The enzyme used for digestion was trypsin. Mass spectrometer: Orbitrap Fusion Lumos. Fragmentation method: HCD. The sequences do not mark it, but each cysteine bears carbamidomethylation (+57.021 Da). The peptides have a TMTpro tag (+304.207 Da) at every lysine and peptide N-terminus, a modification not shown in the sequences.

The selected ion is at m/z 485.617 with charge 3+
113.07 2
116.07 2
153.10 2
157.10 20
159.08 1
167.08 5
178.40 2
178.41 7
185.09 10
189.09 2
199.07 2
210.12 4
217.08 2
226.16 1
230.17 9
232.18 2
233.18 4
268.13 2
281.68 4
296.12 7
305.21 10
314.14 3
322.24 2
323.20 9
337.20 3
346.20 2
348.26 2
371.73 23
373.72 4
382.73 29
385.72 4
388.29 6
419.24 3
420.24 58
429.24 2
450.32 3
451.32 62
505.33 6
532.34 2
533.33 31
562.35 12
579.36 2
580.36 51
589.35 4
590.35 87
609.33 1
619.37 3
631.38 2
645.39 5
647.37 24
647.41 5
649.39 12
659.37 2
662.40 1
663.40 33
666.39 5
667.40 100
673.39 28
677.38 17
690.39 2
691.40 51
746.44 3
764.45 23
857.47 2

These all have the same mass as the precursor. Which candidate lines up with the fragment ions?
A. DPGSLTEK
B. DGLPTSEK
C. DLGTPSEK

Candidate C, DLGTPSEK. Looking at matched b and y ions, we get 4 for A, 6 for B and 10 for C.

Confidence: secure
Peak assignments: internal-PS-CO 157.10, internal-GT 159.08, internal-PS-H2O 167.08, internal-PS 185.09, internal-SE-CO 189.09, internal-SE-H2O 199.07, internal-SE 217.08, y1++ 226.16, y2-H2O++ 281.68, internal-PSE-H2O 296.12, whole tag 305.21, internal-PSE 314.14, y4-H2O++ 373.72, y4++ 382.73, b1 420.24, y1 451.32, a2 505.33, b2 533.33, a3 562.35, y2 580.36, b3 590.35, y3-H2O 649.39, a4 663.40, y3 667.40, b4-H2O 673.39, b4 691.40, y4-H2O 746.44, y4 764.45, b6-H2O 857.47